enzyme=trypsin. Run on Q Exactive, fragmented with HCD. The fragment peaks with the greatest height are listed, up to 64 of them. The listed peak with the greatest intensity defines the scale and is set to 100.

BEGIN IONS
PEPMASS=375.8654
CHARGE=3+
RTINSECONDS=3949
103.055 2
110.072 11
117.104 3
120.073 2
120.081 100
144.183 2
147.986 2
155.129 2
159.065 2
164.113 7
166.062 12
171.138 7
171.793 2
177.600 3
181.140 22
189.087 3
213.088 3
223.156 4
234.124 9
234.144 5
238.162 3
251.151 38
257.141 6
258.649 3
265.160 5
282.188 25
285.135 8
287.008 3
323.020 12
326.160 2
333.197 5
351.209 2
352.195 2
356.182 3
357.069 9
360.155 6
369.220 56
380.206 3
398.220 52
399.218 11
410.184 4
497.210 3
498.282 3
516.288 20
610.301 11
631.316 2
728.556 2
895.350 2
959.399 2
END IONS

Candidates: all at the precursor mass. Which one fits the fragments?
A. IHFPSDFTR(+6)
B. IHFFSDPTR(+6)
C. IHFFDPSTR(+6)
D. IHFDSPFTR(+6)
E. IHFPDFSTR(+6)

Option E: IHFPDFSTR(+6). b and y ions matched to peaks: 5 for A, 4 for B, 5 for C, 4 for D and 9 for E.

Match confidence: 99%
Peak labels: 110.07 imm H | 120.08 imm F | 164.11 y1-NH3 | 181.14 y1 | 189.09 internal ST | 213.09 internal PD | 223.16 a2 | 251.15 b2 | 257.14 internal HF-CO | 258.65 y4++ | 265.16 y2-NH3 | 282.19 y2 | 285.14 internal HF | 351.21 y3-H2O | 352.20 y3-NH3 | 360.16 internal FPD | 369.22 y3 | 380.21 b3-H2O | 398.22 b3 | 498.28 y4-H2O | 516.29 y4 | 610.30 b5 | 631.32 y5